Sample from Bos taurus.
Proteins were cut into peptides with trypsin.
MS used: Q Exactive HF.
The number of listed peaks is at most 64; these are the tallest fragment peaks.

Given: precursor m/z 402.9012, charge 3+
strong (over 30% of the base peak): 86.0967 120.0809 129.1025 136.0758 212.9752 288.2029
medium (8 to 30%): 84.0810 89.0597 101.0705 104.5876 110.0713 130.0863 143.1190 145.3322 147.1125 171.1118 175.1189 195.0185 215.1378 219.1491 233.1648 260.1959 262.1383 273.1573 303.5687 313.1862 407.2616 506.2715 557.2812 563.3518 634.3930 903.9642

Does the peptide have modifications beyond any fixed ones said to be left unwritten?
No.

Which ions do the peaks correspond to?
* 84.0810 = immonium K-NH3
* 86.0967 = immonium L/I
* 101.0705 = immonium Q
* 120.0809 = immonium F
* 129.1025 = y1-H2O
* 130.0863 = y1-NH3
* 136.0758 = immonium Y
* 147.1125 = y1
* 260.1959 = y2
* 313.1862 = b3
* 407.2616 = y3
* 563.3518 = y5
* 634.3930 = y6

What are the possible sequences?
LAQPYAGVFLK (0.99)

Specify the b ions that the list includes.
b3.

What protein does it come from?
Lon protease homolog, mitochondrial (LONP1, Q59HJ6), residues 160 to 170.